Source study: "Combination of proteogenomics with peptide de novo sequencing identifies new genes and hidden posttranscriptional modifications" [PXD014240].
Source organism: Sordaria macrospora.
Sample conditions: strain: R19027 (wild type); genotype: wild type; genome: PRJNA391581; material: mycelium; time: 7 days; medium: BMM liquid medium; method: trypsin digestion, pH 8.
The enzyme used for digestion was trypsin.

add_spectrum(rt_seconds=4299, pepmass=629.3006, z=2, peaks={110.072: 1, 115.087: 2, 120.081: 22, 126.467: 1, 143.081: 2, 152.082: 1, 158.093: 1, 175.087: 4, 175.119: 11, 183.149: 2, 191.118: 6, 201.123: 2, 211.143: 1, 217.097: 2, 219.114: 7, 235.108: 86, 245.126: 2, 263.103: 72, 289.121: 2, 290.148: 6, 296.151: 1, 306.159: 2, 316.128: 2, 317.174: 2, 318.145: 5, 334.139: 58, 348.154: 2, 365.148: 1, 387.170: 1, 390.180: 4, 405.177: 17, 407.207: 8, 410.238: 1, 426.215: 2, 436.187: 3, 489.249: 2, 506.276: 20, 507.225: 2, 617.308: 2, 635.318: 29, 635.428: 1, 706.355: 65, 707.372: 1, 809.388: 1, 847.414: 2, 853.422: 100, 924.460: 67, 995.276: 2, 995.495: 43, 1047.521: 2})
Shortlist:
1. DFAAFAEVTMR [0.99]
Elemental formula: C56H84N14O17S | Calculated monoisotopic mass: 1256.5860 Da | Cleavages seen: 9 of 10 | Species: Sordaria macrospora | Order taken from the database: D1-F2
Interpreted peaks: int AA-CO = 115.087 | immonium F = 120.081 | int AA = 143.081 | y1-NH3 = 158.093 | y1 = 175.119 | int FA-CO = 191.118 | int VT = 201.123 | int FA = 219.114 | a2 = 235.108 | b2 = 263.103 | int FAA = 290.148 | y2 = 306.159 | b3-H2O = 316.128 | b3 = 334.139 | int FAE = 348.154 | b4-H2O = 387.170 | y3-NH3 = 390.180 | b4 = 405.177 | y3 = 407.207 | y4-NH3 = 489.249 | y4 = 506.276 | y5-H2O = 617.308 | y5 = 635.318 | y6 = 706.355 | y7 = 853.422 | y8 = 924.460 | y9 = 995.495